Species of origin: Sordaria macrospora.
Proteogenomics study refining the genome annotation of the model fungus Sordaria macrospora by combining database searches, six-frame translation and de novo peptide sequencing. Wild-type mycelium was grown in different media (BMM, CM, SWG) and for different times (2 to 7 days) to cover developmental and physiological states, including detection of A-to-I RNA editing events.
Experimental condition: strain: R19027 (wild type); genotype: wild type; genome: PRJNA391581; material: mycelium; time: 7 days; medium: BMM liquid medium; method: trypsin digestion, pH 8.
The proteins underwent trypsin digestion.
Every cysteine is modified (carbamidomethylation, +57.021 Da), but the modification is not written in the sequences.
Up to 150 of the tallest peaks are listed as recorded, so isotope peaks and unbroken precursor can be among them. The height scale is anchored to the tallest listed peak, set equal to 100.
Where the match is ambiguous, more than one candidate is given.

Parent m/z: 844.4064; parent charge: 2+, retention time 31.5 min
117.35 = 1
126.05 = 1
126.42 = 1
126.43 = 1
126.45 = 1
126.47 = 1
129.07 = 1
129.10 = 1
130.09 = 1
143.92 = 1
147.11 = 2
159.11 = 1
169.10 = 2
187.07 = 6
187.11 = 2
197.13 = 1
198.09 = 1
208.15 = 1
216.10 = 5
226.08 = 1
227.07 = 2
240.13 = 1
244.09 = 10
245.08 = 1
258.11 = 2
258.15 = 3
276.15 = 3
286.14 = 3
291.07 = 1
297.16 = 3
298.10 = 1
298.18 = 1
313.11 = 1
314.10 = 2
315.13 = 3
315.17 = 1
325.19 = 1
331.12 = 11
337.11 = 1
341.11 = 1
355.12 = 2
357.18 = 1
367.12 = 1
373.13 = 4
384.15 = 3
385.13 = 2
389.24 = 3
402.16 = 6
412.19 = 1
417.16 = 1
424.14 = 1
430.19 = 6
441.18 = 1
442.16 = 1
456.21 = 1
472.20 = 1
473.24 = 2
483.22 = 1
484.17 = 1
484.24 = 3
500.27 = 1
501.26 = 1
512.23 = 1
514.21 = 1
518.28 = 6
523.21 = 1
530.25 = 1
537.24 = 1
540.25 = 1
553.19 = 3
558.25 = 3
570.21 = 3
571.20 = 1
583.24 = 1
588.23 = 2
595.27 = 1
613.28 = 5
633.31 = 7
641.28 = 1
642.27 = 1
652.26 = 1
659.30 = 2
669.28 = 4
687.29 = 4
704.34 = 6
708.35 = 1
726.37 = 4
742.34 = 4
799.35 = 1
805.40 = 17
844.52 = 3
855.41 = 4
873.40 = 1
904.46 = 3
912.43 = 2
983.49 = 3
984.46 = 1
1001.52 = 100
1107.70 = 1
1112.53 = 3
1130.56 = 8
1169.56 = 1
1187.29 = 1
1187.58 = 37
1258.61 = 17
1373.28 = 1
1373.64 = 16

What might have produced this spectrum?
1) VSQDAGEPVTADEIEK, probability 99%

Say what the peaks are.
129.07 -> int AG, 129.10 -> y1-H2O, 130.09 -> y1-NH3, 147.11 -> y1, 159.11 -> a2, 169.10 -> b2-H2O, 187.07 -> int DA, 187.11 -> b2, 197.13 -> int PV, 198.09 -> int SQ-H2O, 216.10 -> int SQ, 227.07 -> int DE-H2O, 244.09 -> int QD, 245.08 -> int DE, 258.11 -> int AGE, 258.15 -> y2-H2O, 276.15 -> y2, 297.16 -> b3-H2O, 298.18 -> int PVT, 313.11 -> int SQD-H2O, 315.13 -> int QDA, 315.17 -> b3, 331.12 -> int SQD, 373.13 -> int DAGE, 389.24 -> y3, 402.16 -> int SQDA, 412.19 -> b4-H2O, 417.16 -> int TADE, 430.19 -> b4, 483.22 -> b5-H2O, 484.24 -> int PVTAD, 500.27 -> y4-H2O, 501.26 -> y9^2, 518.28 -> y4, 540.25 -> b6-H2O, 558.25 -> b6, 613.28 -> int PVTADE, 633.31 -> y5, 659.30 -> a7, 669.28 -> b7-H2O, 687.29 -> b7, 704.34 -> y6, 742.34 -> y14-H2O^2, 805.40 -> y7, 904.46 -> y8, 983.49 -> y9-H2O, 984.46 -> b10, 1001.52 -> y9, 1112.53 -> y10-H2O, 1130.56 -> y10, 1169.56 -> y11-H2O, 1187.58 -> y11, 1258.61 -> y12, 1373.64 -> y13

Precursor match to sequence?
Computed m/z 844.4047, giving +2.0 ppm error.

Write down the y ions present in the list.
y1, y2, y3, y4, y5, y6, y7, y8, y9, y10, y11, y12 and y13.

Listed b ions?
b2, b3, b4, b6, b7 and b10.

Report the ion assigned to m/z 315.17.
The peak at m/z 315.17 belongs to b3, i.e. the first 3 residues (VSQ), charge 1+.